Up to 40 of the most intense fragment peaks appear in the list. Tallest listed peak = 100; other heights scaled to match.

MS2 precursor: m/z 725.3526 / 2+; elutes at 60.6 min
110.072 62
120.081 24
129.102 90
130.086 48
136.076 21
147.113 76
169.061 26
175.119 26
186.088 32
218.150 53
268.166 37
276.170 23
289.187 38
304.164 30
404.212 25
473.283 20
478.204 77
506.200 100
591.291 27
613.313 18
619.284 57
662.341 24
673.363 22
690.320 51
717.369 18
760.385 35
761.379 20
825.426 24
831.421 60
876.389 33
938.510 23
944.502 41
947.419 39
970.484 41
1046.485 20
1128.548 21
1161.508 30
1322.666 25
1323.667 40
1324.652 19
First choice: (-17.03)-QEAGHLAGEAVDAAK (confident, 99%)
Elemental formula: C61H96N18O23
Mass error: +0.7 ppm
Intensity explained: 64%
Bonds covered: 9 of 14
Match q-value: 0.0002
From protein: Uncharacterized protein (D9Q98_001400, A0A9D4TZZ6)
Marked peaks: 147.113 (y1) | 218.150 (y2) | 289.187 (y3) | 404.212 (y4) | 760.385 (y8) | 831.421 (y9) | 944.502 (y10) | 506.200 (b5) | 619.284 (b6) | 690.320 (b7) | 876.389 (b9) | 947.419 (b10) | 1046.485 (b11) | 1161.508 (b12) | 129.102 (y1-H2O) | 130.086 (y1-NH3) | 478.204 (a5) | 591.291 (a6) | 110.072 (Imm-H)

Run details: Species of origin: Chlorella vulgaris. Sample conditions: material: whole cells; treatment: spark discharge; extract: pellet; time: directly processed. Proteins were subjected to digestion with trypsin. Instrument: Q Exactive (fragmentation by HCD).